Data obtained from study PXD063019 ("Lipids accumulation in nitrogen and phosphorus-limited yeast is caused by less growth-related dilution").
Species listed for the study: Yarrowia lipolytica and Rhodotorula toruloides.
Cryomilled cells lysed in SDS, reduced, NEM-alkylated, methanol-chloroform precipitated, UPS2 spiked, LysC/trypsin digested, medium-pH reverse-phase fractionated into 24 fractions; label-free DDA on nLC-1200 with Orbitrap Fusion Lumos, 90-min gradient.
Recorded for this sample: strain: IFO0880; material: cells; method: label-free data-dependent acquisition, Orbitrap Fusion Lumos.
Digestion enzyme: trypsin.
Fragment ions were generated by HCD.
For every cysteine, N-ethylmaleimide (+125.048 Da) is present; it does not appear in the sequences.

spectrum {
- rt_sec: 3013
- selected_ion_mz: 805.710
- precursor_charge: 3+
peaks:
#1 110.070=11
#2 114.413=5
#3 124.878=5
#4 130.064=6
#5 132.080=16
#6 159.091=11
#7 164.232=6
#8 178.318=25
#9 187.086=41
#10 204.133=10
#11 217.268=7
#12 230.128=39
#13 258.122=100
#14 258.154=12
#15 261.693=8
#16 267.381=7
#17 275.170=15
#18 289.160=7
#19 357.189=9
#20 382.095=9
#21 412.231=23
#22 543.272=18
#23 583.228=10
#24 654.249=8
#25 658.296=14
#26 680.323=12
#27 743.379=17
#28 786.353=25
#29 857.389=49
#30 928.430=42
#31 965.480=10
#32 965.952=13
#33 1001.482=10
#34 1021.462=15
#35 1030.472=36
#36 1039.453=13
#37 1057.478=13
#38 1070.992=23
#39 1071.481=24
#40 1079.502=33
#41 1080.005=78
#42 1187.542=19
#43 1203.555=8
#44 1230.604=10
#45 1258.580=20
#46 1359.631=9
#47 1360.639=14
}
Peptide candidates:
* AWVETRPMSEATQAAQDMHAGK, probability 99%
Modifications: none
Theoretical neutral mass: 2414.1107 Da
Backbone bonds with an ion: 14 of 21
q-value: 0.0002
Measured neutral mass: 2414.108 Da
Residues whose order the peaks leave open: A1-W2, E4-R6, P7-E10, G21-K22
Fragment matches:
110.070	Imm-H
159.091	Imm-W
204.133	y_2
230.128	a_2
258.122	b_2
258.154	internal TR
275.170	y_3
357.189	b_3
412.231	y_4
543.272	y_5
658.296	y_6
680.323	b_12(2+)
743.379	b_6
786.353	y_7
857.389	y_8
928.430	y_9
1021.462	y_19-NH3(2+)
1039.453	y_10-NH3
1070.992	b_19(2+)
1079.502	y_20(2+)
1080.005	y_20(2+) isotope
1187.542	b_10
1258.580	b_11
1359.631	b_12
1360.639	b_12 isotope